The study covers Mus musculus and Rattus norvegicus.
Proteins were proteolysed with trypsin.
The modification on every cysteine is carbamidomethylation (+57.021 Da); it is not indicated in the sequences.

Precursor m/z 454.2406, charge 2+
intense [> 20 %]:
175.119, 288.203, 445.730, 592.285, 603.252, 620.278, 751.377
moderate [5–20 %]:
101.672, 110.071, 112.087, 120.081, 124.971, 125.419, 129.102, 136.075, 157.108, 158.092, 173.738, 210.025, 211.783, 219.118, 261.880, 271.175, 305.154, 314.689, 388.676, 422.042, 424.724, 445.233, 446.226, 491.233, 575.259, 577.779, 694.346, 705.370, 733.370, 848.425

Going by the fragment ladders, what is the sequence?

Precursor record: m/z 454.2406 | charge 2+ | neutral mass 906.467 Da.

y series (read from the C-terminus; start 19.018, water plus a proton):
y1 175.119: +156.101 = R
y2 288.203: +113.084 = L/I
y? 694.346: +406.143 = a gap of unknown composition
y? 751.377: +57.031 = G
Between the last y ion and the whole peptide (MH+): 156.10 = R

Stepping through the b ions from the N-terminus, beginning from a proton (1.007):
b? 491.233: +490.226 = a gap of unknown composition
b? 620.278: +129.045 = E
b? 733.370: +113.092 = L/I
Delta mass, final b ion to full peptide (MH+ minus water): 156.09 = R

Given the precursor mass, the b ion at 491.233 and the y ion at 694.346 break bonds that are 277.10 apart: maybe N + Y; order not shown

Combined: RG<gap 277.10>ELR. These steps give only the mass of each gap. Leu and Ile weigh the same, so both are written L.

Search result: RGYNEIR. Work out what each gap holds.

- YN: calculated 277.106, observed 277.10
Peptide mass: 906.467 Da (calculated).

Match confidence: high, 98%
Peak assignments: immonium R-NH3 112.09 | immonium Y 136.08 | y1-H2O 157.11 | y1-NH3 158.09 | y1 175.12 | y2-NH3 271.18 | y2 288.20 | precursor-H2O^2 445.23 | precursor-NH3^2 445.73 | b4 491.23 | a5 592.29 | b5-NH3 603.25 | b5 620.28 | y5 694.35 | a6 705.37 | b6 733.37 | y6 751.38